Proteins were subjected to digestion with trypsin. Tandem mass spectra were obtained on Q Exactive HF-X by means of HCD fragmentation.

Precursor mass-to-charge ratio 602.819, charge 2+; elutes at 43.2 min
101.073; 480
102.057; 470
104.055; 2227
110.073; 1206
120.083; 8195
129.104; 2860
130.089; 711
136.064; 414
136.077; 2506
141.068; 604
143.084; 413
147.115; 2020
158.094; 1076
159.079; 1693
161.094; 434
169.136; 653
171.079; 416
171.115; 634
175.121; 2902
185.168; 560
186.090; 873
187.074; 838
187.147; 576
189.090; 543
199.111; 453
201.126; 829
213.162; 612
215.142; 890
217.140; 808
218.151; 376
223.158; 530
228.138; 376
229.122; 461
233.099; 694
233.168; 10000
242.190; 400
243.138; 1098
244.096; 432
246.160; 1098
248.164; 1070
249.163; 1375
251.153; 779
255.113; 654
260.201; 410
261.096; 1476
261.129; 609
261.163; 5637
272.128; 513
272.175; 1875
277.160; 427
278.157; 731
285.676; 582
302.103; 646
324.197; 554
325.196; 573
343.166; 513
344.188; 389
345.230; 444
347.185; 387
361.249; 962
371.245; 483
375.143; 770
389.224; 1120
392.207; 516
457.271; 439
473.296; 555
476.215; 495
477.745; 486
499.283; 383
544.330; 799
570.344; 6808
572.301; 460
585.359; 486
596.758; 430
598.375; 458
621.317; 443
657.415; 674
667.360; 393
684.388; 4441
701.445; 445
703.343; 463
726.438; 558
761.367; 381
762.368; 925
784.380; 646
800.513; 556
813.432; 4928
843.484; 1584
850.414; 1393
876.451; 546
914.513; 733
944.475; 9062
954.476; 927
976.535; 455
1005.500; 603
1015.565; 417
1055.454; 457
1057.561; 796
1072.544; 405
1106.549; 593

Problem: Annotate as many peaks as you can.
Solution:
175.121	y1
246.160	y2
345.230	y3
570.344	y5
285.676	y5++
684.388	y6
813.432	y7
944.475	y8
1057.561	y9
261.163	b2
392.207	b3
158.094	y1-NH3
277.160	y5-NH3++
667.360	y6-NH3
233.168	a2
171.115	internal-VA
228.138	internal-QV
233.099	internal-ME-CO
244.096	internal-EN
261.096	internal-ME
101.073	Imm-Q
102.057	Imm-E
104.055	Imm-M
120.083	Imm-F

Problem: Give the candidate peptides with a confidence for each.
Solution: FLMENPQVAR
Confidence: almost certain, 99%
Close rivals: none in contention
Probable co-eluting peptide: TSTAGEIANAIR, 2+, precursor 602.32. Ions: b2 189.090, y5 544.330, y6 657.415, y8 843.484, y9 914.513, y10 1015.565